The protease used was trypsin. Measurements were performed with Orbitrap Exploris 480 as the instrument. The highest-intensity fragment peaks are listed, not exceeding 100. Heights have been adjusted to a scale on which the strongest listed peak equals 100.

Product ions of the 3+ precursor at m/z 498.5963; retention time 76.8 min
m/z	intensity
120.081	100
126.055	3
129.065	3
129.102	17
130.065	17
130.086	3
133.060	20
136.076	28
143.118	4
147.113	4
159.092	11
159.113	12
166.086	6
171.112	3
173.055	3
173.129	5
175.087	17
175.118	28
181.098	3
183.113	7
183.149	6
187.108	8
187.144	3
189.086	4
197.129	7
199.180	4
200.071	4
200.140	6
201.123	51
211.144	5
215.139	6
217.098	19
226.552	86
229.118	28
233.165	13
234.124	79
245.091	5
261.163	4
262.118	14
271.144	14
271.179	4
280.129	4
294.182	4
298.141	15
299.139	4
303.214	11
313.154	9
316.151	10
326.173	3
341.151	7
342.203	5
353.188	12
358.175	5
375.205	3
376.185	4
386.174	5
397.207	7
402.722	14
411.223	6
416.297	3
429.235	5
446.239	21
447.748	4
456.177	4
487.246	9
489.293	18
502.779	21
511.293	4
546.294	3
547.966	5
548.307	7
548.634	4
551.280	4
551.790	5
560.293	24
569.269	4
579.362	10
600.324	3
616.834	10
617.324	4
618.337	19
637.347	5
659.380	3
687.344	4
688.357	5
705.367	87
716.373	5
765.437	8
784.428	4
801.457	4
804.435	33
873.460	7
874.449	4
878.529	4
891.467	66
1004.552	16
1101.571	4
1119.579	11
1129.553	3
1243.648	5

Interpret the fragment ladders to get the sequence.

Neutral precursor mass: 1492.767 Da, from m/z 498.5963 at charge 3+.

Start at 19.018 (water plus a proton) and follow the y series from the C-terminus:
y1 175.118: +156.100 = R
y2 303.214: +128.096 = K
y3 489.293: +186.079 = W
y4 618.337: +129.044 = E
y5 705.367: +87.030 = S
y6 804.435: +99.068 = V
y7 891.467: +87.032 = S
y8 1004.552: +113.085 = L/I
y9 1119.579: +115.027 = D
Step from the final y ion to the whole peptide (MH+): 374.20 = a gap, left open

Series: b; read from: N-terminus; start: a proton (1.007):
b2 262.118: +261.111 = a gap (could be F + N, in either order)
b3 375.205: +113.087 = L/I

Partial sequence: [261.111 Da]LDLSVSEWKR. Read L as L or I.

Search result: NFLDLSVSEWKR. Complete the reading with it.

Gap 261.111 -> NF (261.111)
Calculated mass 1492.767 Da; observed 1492.767 Da.

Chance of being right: 99%
Marked peaks: 120.081 is immonium F; 159.092 is immonium W; 159.113 is internal SV-CO; 173.129 is internal LS-CO; 175.118 is y1; 183.113 is internal LS-H2O; 187.108 is internal SV; 201.123 is internal LS; 229.118 is internal LD; 234.124 is a2; 245.091 is b2-NH3; 262.118 is b2; 298.141 is internal DLS-H2O; 303.214 is y2; 316.151 is internal DLS; 342.203 is internal LDL; 353.188 is y5++; 358.175 is b3-NH3; 375.205 is b3; 376.185 is internal FLD; 402.722 is y6++; 429.235 is internal LDLS; 446.239 is y7++; 489.293 is y3; 502.779 is y8++; 560.293 is y9++; 600.324 is y4-H2O; 616.834 is y10++; 618.337 is y4; 705.367 is y5; 804.435 is y6; 873.460 is y7-H2O; 874.449 is y7-NH3; 891.467 is y7; 1004.552 is y8; 1101.571 is y9-H2O; 1119.579 is y9